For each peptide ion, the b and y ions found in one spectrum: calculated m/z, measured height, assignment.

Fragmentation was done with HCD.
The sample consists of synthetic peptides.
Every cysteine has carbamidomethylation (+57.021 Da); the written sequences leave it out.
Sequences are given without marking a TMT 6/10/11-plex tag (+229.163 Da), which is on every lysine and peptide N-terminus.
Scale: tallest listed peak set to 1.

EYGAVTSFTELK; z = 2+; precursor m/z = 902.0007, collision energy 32
376.276  1.00 = y1 | 359.213  0.83 = b1 | 650.335  0.73 = b4 | 749.403  0.61 = b5 | 1054.598  0.61 = y7 | 489.360  0.54 = y2 |
522.276  0.39 = b2 | 953.551  0.37 = y6 | 579.298  0.33 = b3 | 719.450  0.33 = y4 | 850.451  0.31 = b6 | 1444.788  0.31 = y11 |
618.402  0.25 = y3 | 1281.725  0.25 = y10 | 1153.667  0.24 = y8 | 1314.641  0.24 = b10 | 866.518  0.21 = y5 | 937.483  0.21 = b7 |
1427.726  0.19 = b11 | 1084.551  0.12 = b8 | 1185.599  0.11 = b9 | 1224.704  0.07 = y9

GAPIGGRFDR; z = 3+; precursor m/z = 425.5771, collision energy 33
550.806  1.00 = b9 2+ | 358.229  0.87 = b2 | 175.119  0.74 = y1 | 459.251  0.13 = y8 2+ | 419.758  0.09 = b7 2+ | 437.214  0.09 = y3 |
568.366  0.08 = b4 | 494.770  0.05 = y9 2+ | 120.081  0.03 = immonium F | 287.192  0.03 = b1 | 290.146  0.03 = y2 | 455.282  0.03 = b3 |
493.293  0.03 = b8 2+ | 354.183  0.02 = y6 2+ | 625.387  0.02 = b5 | 325.672  0.01 = y5 2+ | 682.409  0.01 = b6 | 707.358  0.01 = y6

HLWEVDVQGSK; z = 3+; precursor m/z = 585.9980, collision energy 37
520.329  1.00 = y3 | 398.221  0.70 = b4 2+ | 480.313  0.57 = b2 | 648.388  0.43 = y4 | 1009.530  0.43 = b6 | 505.269  0.41 = b6 2+ |
795.435  0.41 = b4 | 367.229  0.34 = b1 | 333.700  0.29 = b3 2+ | 666.393  0.29 = b3 | 463.308  0.23 = y2 | 376.276  0.22 = y1 |
447.755  0.11 = b5 2+ | 747.456  0.10 = y5 | 862.483  0.10 = y6 | 894.503  0.08 = b5 | 232.158  0.05 = y2 2+ | 1108.599  0.04 = b7 |
324.698  0.02 = y4 2+ | 961.552  0.02 = y7 | 240.660  0.01 = b2 2+

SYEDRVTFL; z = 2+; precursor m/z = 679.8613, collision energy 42
724.335  1.00 = b4 | 609.308  0.91 = b3 | 440.722  0.82 = b5 2+ | 635.388  0.77 = y5 | 480.266  0.65 = b2 | 317.202  0.61 = b1 |
279.170  0.39 = y2 | 750.414  0.38 = y6 | 1042.520  0.18 = y8 | 540.780  0.11 = b7 2+ | 132.102  0.10 = y1 | 614.314  0.10 = b8 2+ |
490.256  0.09 = b6 2+ | 879.457  0.09 = y7 | 880.436  0.07 = b5 | 380.218  0.03 = y3

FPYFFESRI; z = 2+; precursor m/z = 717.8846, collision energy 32
377.239  1.00 = b1 | 1058.531  0.92 = y8 | 375.235  0.57 = y3 | 1060.534  0.31 = b6 | 652.337  0.24 = b8 2+ | 784.423  0.22 = b4 |
637.355  0.13 = b3 | 931.492  0.12 = b5 | 798.414  0.06 = y6 | 961.478  0.05 = y7 | 651.346  0.04 = y5 | 1147.566  0.04 = b7 |
529.769  0.03 = y8 2+ | 132.102  0.02 = y1 | 474.291  0.02 = b2 | 504.278  0.02 = y4 | 288.203  0.01 = y2

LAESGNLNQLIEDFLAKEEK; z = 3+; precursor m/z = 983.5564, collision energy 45
801.430  1.00 = b6 | 343.254  0.68 = b1 | 376.276  0.64 = y1 | 543.334  0.55 = b3 | 414.291  0.39 = b2 | 505.318  0.29 = y2 |
687.387  0.29 = b5 | 1028.557  0.29 = b8 | 914.514  0.25 = b7 | 634.361  0.23 = y3 | 630.366  0.19 = b4 | 1156.616  0.19 = b9 |
991.619  0.17 = y4 | 1062.656  0.14 = y5 | 1269.700  0.10 = b10

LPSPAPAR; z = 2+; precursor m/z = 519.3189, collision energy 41
695.383  1.00 = y7 | 175.119  0.59 = y1 | 343.254  0.56 = b1 | 527.339  0.23 = b3 | 511.299  0.16 = y5 | 343.209  0.11 = y3 |
598.331  0.08 = y6 | 256.153  0.05 = y5 2+ | 246.156  0.02 = y2 | 414.246  0.02 = y4 | 440.307  0.02 = b2

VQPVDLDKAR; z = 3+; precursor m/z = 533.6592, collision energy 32
416.266  1.00 = y5 2+ | 302.211  0.46 = y3 2+ | 768.445  0.40 = b5 | 457.297  0.28 = b2 | 175.119  0.12 = y1 | 571.840  0.12 = y8 2+ |
329.239  0.11 = b1 | 712.929  0.10 = b9 2+ | 996.556  0.09 = b7 | 635.869  0.07 = y9 2+ | 677.411  0.07 = b8 2+ | 1142.673  0.04 = y8 |
359.724  0.03 = y4 2+ | 653.418  0.03 = b4 | 473.780  0.02 = y6 2+ | 603.414  0.02 = y3 | 946.552  0.02 = y6 | 246.156  0.01 = y2 |
718.441  0.01 = y4 | 831.525  0.01 = y5

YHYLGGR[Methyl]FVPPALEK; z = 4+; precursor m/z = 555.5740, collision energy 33
446.250  1.00 = b9 3+ | 668.872  0.83 = b9 2+ | 505.318  0.80 = y2 | 801.443  0.58 = b12 2+ | 376.276  0.49 = y1 | 618.402  0.32 = y3 |
478.601  0.30 = b10 3+ | 530.292  0.21 = b2 | 442.276  0.19 = y6 2+ | 689.440  0.15 = y4 | 707.424  0.14 = y11 2+ | 347.182  0.11 = b3 2+ |
763.966  0.09 = y12 2+ | 786.492  0.09 = y5 | 309.705  0.07 = y3 2+ | 265.650  0.06 = b2 2+ | 534.631  0.06 = b12 3+ | 393.234  0.05 = b1 |
857.985  0.05 = b13 2+ | 393.750  0.04 = y5 2+ | 403.724  0.04 = b4 2+ | 413.228  0.04 = b8 3+ | 619.338  0.04 = b8 2+ | 717.398  0.04 = b10 2+ |
693.356  0.03 = b3 | 545.803  0.02 = b7 2+ | 765.925  0.02 = b11 2+ | 845.498  0.02 = y13 2+ | 432.234  0.01 = b5 2+ | 510.952  0.01 = b11 3+ |
883.545  0.01 = y6 | 1336.736  0.01 = b9